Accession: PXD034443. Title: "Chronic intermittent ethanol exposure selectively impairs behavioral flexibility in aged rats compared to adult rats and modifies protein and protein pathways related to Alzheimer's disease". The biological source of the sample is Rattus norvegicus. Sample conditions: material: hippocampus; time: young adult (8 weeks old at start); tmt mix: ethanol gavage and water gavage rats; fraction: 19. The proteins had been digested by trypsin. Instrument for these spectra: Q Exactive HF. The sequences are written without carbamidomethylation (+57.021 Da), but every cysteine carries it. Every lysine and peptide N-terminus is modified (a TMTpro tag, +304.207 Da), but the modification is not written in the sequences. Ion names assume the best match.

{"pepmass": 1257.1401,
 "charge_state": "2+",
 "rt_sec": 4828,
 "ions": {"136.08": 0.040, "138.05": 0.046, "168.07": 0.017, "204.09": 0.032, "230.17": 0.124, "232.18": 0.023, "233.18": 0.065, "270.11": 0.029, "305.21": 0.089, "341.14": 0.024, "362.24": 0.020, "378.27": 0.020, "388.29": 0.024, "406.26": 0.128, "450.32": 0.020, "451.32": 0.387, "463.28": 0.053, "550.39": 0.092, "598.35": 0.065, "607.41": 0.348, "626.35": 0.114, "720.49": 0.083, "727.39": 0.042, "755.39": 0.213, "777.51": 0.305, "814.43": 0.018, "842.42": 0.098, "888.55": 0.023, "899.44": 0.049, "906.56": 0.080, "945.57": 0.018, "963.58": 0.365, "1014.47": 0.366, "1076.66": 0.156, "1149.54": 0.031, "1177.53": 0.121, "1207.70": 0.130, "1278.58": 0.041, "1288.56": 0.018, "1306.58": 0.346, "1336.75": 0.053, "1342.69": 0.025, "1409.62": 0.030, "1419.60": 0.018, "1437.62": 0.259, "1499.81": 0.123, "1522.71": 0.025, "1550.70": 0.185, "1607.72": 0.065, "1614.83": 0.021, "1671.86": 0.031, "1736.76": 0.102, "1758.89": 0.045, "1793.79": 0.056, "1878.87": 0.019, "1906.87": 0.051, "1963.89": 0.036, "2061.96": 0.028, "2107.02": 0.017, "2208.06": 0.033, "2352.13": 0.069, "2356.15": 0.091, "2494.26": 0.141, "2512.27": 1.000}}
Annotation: immonium Y at 136.08, whole tag at 305.21, a(1) at 378.27, b(1) at 406.26, y(1) at 451.32, b(2) at 463.28, y(2) at 550.39, a(3) at 598.35, y(3) at 607.41, b(3) at 626.35, y(4) at 720.49, a(4) at 727.39, b(4) at 755.39, y(5) at 777.51, a(5) at 814.43, b(5) at 842.42, y(6)-H2O at 888.55, b(6) at 899.44, y(6) at 906.56, y(7)-H2O at 945.57, y(7) at 963.58, b(7) at 1014.47, y(8) at 1076.66, a(8) at 1149.54, b(8) at 1177.53, y(9) at 1207.70, a(9) at 1278.58, b(9)-H2O at 1288.56, b(9) at 1306.58, y(10) at 1336.75, a(10) at 1409.62, b(10)-H2O at 1419.60, b(10) at 1437.62, y(11) at 1499.81, a(11) at 1522.71, b(11) at 1550.70, b(12) at 1607.72, y(12) at 1614.83, y(13) at 1671.86, b(13) at 1736.76, y(14) at 1758.89, b(14) at 1793.79, a(15) at 1878.87, b(15) at 1906.87, b(16) at 1963.89
Proposed peptides:
1) TGYESGDYEMLGEGLGVK: 99%
Formula: C98[13C]14H175N21[15N]4O37S | Monoisotopic mass: 2512.2653 Da | Mass error: +0.2 ppm | Explained intensity: 73% | Bond coverage: 17 of 17 | Observed mass: 2512.266 Da | Residues whose order the peaks leave open: none